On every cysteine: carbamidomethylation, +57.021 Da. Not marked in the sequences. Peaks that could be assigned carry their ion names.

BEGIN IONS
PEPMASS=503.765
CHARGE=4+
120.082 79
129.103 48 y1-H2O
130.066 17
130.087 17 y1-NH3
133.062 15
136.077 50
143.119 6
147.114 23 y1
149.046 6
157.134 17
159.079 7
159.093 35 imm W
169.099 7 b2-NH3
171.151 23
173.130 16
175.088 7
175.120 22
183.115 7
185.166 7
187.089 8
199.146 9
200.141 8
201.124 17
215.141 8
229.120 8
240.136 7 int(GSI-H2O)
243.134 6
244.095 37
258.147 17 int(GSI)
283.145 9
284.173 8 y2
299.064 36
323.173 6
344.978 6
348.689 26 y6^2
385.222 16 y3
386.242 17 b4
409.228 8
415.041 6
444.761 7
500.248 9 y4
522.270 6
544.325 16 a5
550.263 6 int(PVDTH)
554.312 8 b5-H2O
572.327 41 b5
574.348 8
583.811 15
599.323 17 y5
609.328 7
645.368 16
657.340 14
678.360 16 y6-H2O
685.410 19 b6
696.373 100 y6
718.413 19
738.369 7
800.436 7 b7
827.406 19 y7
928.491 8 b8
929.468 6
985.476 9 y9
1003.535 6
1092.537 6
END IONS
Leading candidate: KGSIWIDQVSAMPVDTHK
P(correct): 0.99
Mods: none
Bond coverage: 13 of 17
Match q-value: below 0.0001
Residues the ladder does not order: K1-I4, S10-A11

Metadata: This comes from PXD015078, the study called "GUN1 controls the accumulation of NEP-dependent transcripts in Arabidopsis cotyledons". The analysed material came from Arabidopsis thaliana. Conditions of this sample: strain: Col-0; genotype: wild type; material: seedlings (cotyledons); treatment: lincomycin; time: 6 days after sowing; extract: soluble protein fraction. Proteins were cut into peptides with trypsin. The mass spectrometer was Q Exactive.